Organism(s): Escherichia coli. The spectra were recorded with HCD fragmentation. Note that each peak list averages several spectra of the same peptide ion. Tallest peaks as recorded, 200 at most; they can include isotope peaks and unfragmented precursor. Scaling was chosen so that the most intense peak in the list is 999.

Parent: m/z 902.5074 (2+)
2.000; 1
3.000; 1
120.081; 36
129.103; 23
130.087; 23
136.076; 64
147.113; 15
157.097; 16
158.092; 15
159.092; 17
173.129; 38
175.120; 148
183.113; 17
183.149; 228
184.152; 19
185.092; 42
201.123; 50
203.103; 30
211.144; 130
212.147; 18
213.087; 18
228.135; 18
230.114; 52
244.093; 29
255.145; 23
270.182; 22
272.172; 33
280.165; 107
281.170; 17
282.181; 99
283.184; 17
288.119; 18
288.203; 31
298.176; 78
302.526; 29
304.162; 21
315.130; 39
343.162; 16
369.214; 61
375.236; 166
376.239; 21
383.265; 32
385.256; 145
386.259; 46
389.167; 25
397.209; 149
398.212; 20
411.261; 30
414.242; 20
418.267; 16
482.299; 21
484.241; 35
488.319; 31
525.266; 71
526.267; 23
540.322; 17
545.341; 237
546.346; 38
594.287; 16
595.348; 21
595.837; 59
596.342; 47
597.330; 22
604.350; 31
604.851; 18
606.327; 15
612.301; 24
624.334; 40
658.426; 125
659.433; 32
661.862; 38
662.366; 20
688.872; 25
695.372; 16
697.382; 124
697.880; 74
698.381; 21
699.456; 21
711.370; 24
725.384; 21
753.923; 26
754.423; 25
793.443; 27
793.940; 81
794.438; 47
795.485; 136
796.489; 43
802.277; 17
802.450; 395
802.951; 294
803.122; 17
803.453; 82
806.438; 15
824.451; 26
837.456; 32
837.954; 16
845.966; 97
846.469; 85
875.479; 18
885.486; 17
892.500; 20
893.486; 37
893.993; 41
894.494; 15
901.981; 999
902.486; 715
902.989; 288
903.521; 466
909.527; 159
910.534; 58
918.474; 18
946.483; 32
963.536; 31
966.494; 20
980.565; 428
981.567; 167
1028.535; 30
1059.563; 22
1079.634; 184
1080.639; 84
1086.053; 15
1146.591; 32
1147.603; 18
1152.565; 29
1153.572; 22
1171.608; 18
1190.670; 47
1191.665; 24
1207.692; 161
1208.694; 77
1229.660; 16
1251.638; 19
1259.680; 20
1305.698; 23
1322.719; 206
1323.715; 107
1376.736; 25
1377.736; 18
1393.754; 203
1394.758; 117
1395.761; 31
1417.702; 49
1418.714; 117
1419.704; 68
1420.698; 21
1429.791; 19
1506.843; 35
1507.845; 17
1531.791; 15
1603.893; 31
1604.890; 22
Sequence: ISPIADQVANHLGISLR
Confidence: 99%
Modified residues: none
Theoretical neutral mass: 1803.0003 Da
Share of listed intensity explained: 63%
Residues the ladder does not order: none
Peak labels:
157.097 → internal-SP-28
158.092 → y1-17
173.129 → a2
175.120 → y1
183.113 → b2-18
183.149 → internal-PI-28
184.152 → internal-PI-28 13C
185.092 → internal-SP
201.123 → b2
211.144 → internal-PI
212.147 → internal-PI 13C
228.135 → internal-QV
244.093 → internal-DQ
270.182 → a3
280.165 → b3-18
281.170 → b3-18 13C
282.181 → internal-PIA
283.184 → internal-PIA 13C
288.203 → y2
298.176 → b3
315.130 → internal-ADQ
343.162 → internal-DQV
369.214 → internal-SPIA
375.236 → y3
376.239 → y3 13C
383.265 → a4
397.209 → internal-PIAD
398.212 → internal-PIAD 13C
411.261 → b4
482.299 → b5
488.319 → y4
525.266 → internal-PIADQ
526.267 → internal-PIADQ 13C
540.322 → y10(2+)
545.341 → y5
546.346 → y5 13C
595.348 → y11-18(2+)
595.837 → y11-17(2+)
596.342 → y11-17(2+) 13C
597.330 → b6
604.350 → y11(2+)
604.851 → y11(2+) 13C
624.334 → internal-PIADQV
658.426 → y6
659.433 → y6 13C
661.862 → y12(2+)
662.366 → y12(2+) 13C
688.872 → y13-17(2+)
697.382 → y13(2+)
697.880 → y13(2+) 13C
698.381 → y13(2+) 13C2
725.384 → b7
753.923 → y14(2+)
754.423 → y14(2+) 13C
793.443 → y15-18(2+)
793.940 → y15-17(2+)
794.438 → y15-17(2+) 13C
795.485 → y7
796.489 → y7 13C
802.450 → y15(2+)
802.951 → y15(2+) 13C
803.453 → y15(2+) 13C2
806.438 → b8-18
824.451 → b8
837.456 → y16-17(2+)
837.954 → y16-17(2+) 13C
845.966 → y16(2+)
846.469 → y16(2+) 13C
892.500 → y8-17
909.527 → y8
910.534 → y8 13C
963.536 → y9-17
980.565 → y9
981.567 → y9 13C
1079.634 → y10
1080.639 → y10 13C
1146.591 → b11
1147.603 → b11 13C
1190.670 → y11-17
1191.665 → y11-17 13C
1207.692 → y11
1208.694 → y11 13C
1259.680 → b12
1305.698 → y12-17
1322.719 → y12
1323.715 → y12 13C
1376.736 → y13-17
1377.736 → y13-17 13C
1393.754 → y13
1394.758 → y13 13C
1395.761 → y13 13C2
1429.791 → b14
1506.843 → y14
1507.845 → y14 13C
1603.893 → y15
1604.890 → y15 13C